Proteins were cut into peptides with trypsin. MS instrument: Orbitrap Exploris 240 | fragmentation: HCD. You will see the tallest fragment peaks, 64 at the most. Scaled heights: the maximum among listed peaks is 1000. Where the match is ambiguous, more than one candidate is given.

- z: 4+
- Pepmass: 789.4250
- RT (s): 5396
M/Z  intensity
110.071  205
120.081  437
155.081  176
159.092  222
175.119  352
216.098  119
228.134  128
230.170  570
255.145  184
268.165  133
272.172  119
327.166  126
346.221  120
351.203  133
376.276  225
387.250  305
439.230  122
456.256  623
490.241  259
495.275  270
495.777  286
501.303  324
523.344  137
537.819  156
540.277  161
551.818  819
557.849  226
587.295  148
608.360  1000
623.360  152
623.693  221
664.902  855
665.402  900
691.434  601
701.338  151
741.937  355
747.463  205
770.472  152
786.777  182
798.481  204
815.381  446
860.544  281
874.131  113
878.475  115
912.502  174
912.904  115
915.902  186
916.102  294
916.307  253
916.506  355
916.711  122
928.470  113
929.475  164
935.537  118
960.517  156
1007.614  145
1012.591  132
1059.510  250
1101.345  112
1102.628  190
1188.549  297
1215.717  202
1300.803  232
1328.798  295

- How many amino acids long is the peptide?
  26 residues in total.

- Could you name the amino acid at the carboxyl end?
  It is arginine (R).

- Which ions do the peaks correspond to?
  175.119: y1 +R; 272.172: y2 +P; 456.256: y4 +PS; 587.295: y5 +M; 701.338: y6 +N; 815.381: y7 +N; 928.470: y8 +L; 1059.510: y9 +M; 1188.549: y10 +E; 495.275: b6 2+; 1102.628: b7 +L; 551.818: b7 2+; 1215.717: b8 +I; 608.360: b8 2+; 1328.798: b9 +I; 664.902: b9 2+; 741.937: b11 2+ +PG; 798.481: b12 2+ +I; 255.145: y2-NH3; 439.230: y4-NH3; 1300.803: a9; 155.081: internal PG; 216.098: internal TN; 228.134: internal LN; 268.165: internal IPG; 540.277: internal PGITNG; 120.081: imm F; 230.170: cleaved tag; 495.777: b6 2+ 13C; 665.402: b9 2+ 13C

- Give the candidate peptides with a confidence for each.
  1) [+229.1629]-RVPFMELIIPGITNGVEMLNNMPSPR (0.99)

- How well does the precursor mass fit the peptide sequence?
  Error +0.2 ppm vs. calculated m/z 789.4249.

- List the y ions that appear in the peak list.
  y1, y2, y4, y5, y6, y7, y8, y9 and y10.

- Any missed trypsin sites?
  1; cleavage was missed after R1.

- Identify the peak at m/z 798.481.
  The identity of the m/z 798.481 peak is b12 2+: the first 12 residues (RVPFMELIIPGI), charge 2+.